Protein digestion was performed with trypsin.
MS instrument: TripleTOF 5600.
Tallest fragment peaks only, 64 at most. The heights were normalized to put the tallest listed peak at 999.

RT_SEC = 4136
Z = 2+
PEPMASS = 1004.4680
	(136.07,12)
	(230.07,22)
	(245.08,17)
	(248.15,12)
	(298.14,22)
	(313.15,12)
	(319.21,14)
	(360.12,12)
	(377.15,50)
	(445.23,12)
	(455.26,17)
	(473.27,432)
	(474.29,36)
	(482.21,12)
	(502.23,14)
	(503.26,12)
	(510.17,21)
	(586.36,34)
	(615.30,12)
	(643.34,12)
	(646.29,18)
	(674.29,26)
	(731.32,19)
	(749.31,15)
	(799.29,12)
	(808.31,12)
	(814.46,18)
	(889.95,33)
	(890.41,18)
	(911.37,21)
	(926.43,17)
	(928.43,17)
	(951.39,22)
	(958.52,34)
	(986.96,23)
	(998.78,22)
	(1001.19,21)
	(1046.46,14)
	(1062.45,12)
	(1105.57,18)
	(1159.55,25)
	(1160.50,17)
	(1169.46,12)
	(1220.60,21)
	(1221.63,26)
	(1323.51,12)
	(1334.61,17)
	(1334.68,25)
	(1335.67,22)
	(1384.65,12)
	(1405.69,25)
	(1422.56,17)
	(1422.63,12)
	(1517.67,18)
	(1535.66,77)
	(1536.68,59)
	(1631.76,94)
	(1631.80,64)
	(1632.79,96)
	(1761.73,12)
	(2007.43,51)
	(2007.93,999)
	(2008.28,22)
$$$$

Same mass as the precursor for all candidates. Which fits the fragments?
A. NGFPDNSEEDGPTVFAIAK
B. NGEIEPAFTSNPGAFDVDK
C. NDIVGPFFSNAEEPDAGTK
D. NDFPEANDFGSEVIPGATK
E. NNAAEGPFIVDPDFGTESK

D (NDFPEANDFGSEVIPGATK).

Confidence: almost certain
Assigned peaks: b2 (230.07) | b3-NH3 (360.12) | b3 (377.15) | y5-H2O (455.26) | y5 (473.27) | y6 (586.36) | b6 (674.29) | y8 (814.46) | y17 2+ (889.95) | y10 (958.52) | y11 (1105.57) | y12 (1220.60) | b12 (1323.51) | y13 (1334.68) | y14 (1405.69) | b13 (1422.56) | b14-H2O (1517.67) | b14 (1535.66) | y16 (1631.80) | y16 isotope (1632.79) | precursor (2007.93)